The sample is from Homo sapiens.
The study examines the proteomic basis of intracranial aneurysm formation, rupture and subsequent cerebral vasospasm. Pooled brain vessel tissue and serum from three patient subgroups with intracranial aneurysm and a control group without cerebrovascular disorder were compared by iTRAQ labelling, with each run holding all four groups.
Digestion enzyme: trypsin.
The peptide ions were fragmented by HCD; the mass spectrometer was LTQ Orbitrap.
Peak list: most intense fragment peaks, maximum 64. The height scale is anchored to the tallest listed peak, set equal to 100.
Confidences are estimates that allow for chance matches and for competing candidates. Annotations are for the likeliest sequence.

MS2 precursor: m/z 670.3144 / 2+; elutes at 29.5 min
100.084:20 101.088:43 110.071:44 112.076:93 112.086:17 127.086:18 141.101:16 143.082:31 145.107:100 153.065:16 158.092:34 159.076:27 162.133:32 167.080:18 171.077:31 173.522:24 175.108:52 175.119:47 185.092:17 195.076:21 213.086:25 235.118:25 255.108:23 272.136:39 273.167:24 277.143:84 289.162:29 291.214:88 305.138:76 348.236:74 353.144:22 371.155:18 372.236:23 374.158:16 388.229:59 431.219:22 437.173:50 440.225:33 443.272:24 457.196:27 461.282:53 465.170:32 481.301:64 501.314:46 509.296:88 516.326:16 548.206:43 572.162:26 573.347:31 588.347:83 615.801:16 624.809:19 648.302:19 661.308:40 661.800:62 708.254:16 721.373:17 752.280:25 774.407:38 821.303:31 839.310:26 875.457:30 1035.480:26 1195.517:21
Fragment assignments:
112.086	imm R-NH3
145.107	cleaved tag
158.092	y1-NH3
175.119	y1
272.136	y2-NH3
277.143	a1
289.162	y2
305.138	b1
388.229	y3
437.173	a2
465.170	b2
501.314	y4
548.206	b3-H2O
588.347	y5
661.308	p-H2O²⁺
661.800	p-NH3²⁺
752.280	b4
774.407	y6
821.303	b5-H2O
839.310	b5
875.457	y7
1035.480	y8
Leading candidate: [iTRAQ4plex]-C[Carbamidomethyl]C[Carbamidomethyl]TE[Carbamidomethyl]SLVNR, good, 90%
Modifications: an iTRAQ 4-plex tag on the N-terminus, carbamidomethylation on C1, carbamidomethylation on C2 and carbamidomethylation on E4
Molecular formula: C49[13C]3H90N17[15N]O19S2
Calculated monoisotopic mass: 1338.6142 Da
Precursor error: +0.0 ppm
Cleavages seen: 8 of 8
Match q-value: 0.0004
Observed mass: 1338.614 Da